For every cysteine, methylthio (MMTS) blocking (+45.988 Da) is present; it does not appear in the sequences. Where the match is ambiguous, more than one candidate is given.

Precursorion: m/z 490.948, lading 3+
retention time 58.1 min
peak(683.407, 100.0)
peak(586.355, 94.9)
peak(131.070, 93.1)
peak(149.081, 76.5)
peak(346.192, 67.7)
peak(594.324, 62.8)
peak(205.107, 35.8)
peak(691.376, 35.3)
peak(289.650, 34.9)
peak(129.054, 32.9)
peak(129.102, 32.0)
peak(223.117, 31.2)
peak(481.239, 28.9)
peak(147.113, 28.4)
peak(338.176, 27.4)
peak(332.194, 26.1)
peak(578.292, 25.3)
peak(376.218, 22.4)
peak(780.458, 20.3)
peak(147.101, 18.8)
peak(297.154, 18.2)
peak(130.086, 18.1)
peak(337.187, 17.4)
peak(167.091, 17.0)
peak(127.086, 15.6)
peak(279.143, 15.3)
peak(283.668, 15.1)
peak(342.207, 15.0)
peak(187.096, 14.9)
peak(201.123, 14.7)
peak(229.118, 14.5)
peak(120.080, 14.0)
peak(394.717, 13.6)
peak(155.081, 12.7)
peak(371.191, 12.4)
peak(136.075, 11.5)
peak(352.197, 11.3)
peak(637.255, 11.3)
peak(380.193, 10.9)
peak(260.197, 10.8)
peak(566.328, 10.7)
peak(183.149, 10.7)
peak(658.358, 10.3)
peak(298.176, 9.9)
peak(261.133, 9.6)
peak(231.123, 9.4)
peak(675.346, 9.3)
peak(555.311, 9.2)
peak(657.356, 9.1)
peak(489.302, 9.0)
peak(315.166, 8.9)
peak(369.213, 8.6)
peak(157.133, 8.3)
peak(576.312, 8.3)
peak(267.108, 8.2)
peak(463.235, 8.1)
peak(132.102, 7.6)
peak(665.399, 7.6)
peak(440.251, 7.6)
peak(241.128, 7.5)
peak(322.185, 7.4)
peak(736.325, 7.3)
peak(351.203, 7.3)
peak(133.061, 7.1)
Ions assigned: 147.113 [y1 +K] | 376.218 [y4 +SAA] | 489.302 [y5 +L] | 586.355 [y6 +P] | 683.407 [y7 +P] | 342.207 [y7++] | 780.458 [y8 +P] | 352.197 [b3 +TLH] | 481.239 [b4 +E] | 594.324 [b5 +L] | 691.376 [b6 +P] | 346.192 [b6++] | 394.717 [b7++ +P] | 129.102 [y1-H2O] | 130.086 [y1-NH3] | 201.123 [y2-NH3] | 665.399 [y7-H2O] | 576.312 [b5-H2O] | 337.187 [b6-H2O++] | 566.328 [a5] | 267.108 [int HE] | 298.176 [int PLS] | 369.213 [int PLSA] | 380.193 [int LHE] | 440.251 [int PLSAA]
What it could be:
1. TLHELPPPPLSAAK [99%]
Modifications: none | Bonds covered: 9 of 13 | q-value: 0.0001

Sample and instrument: The sample was prepared from Marchantia polymorpha. Proteolytic enzyme: trypsin. Tandem mass spectra were obtained on Orbitrap Exploris 480 by means of HCD fragmentation.